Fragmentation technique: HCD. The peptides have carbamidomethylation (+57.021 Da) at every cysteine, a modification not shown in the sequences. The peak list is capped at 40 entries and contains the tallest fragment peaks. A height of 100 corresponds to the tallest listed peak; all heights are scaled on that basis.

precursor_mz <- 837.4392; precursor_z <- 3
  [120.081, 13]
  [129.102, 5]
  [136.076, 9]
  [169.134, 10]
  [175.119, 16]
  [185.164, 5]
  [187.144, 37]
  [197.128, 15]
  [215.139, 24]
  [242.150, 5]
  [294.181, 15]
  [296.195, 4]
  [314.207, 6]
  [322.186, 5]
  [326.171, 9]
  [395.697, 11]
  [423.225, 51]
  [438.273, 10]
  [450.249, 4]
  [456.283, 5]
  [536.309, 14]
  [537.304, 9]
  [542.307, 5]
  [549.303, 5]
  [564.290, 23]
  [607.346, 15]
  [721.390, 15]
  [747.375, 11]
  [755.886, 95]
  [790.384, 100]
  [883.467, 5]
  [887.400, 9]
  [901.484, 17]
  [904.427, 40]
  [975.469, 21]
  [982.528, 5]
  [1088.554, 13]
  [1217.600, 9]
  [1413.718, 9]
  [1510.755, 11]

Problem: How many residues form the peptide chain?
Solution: Residue count: 23.

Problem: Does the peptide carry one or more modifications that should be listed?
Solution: No modification to report.

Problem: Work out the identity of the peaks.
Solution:
mz,ion
175.119,y1
322.186,y2
450.249,y3
564.290,y4
790.384,y6
395.697,y6^2+
904.427,y7
975.469,y8
1088.554,y9
1217.600,y10
1413.718,y12
1510.755,y13
755.886,y13^2+
215.139,b2
314.207,b3
456.283,b5
901.484,b9
887.400,y7-NH3
747.375,y13-NH3^2+
197.128,b2-H2O
296.195,b3-H2O
438.273,b5-H2O
883.467,b9-H2O
982.528,b10-H2O
187.144,a2
242.150,VAA internal
294.181,VPP internal
326.171,PVE internal
423.225,PPVE internal
536.309,PPVEL internal
607.346,PPVELA internal
120.081,imm F

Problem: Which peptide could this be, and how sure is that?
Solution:
  TIVAAMSNLVPPVELANPENQFR, almost certain, 99%

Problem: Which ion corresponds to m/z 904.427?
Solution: The identity of the m/z 904.427 peak is y7: the last 7 residues (NPENQFR), charge 1+.

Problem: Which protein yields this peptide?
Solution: Guanine nucleotide-binding protein G(s) subunit alpha isoforms short (GNAS, P63092), residues 105 to 127.

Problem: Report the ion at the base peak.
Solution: The ion y6 gives the peak at m/z 790.384; it corresponds to the last 6 residues (PENQFR), charge 1+.

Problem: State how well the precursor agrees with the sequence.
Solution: The theoretical value, m/z 837.4406, yields a relative error of -1.6 ppm.